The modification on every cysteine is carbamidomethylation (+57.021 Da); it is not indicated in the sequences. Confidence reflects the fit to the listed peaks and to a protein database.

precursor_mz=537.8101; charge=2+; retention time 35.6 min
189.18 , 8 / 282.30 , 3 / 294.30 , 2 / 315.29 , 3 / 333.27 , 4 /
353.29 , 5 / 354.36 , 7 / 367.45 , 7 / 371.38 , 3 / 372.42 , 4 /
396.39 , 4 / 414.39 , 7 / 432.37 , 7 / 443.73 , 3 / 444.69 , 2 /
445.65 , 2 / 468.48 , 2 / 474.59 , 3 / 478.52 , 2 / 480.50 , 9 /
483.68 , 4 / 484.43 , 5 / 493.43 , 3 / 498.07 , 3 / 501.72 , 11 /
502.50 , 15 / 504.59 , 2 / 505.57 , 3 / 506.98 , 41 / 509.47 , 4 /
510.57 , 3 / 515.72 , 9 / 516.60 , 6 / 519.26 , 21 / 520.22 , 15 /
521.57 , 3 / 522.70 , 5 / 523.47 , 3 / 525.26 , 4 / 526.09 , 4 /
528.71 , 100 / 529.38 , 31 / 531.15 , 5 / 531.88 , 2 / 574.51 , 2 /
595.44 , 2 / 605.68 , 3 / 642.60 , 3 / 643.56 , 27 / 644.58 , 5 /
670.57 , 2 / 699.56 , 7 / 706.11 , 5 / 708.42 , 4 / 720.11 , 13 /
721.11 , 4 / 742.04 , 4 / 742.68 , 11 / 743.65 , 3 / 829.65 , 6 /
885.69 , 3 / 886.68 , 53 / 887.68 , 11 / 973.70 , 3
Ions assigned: 189.18 -> b2, 315.29 -> b4-H2O, 333.27 -> b4, 367.45 -> y3, 414.39 -> b5-H2O, 432.37 -> b5, 480.50 -> y4, 528.71 -> p-H2O++, 595.44 -> b6, 643.56 -> y5, 644.58 -> y5 isotope, 708.42 -> b7, 742.68 -> y6, 743.65 -> y6 isotope, 829.65 -> y7, 886.68 -> y8, 887.68 -> y8 isotope, 973.70 -> y9
Proposed sequence: TSGSVYITLK(+6.02)
Reliability: 99%
Not ruled out: -
Mods: a heavy SILAC label on K10; Backbone bonds with an ion: 7 of 9; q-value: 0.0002; Precursor neutral mass: 1073.606 Da; Residues the ladder does not order: T8-K10

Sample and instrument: The sample was sourced from Homo sapiens. Experimental condition: strain: HCT116; material: cells; treatment: anti-FLAG immunoprecipitation (iChIP of p16INK4A locus). The protease here was trypsin. The peptide ions were fragmented by CID; the mass spectrometer was LTQ Orbitrap Velos. The fragment scans are low resolution (about ±0.5 m/z).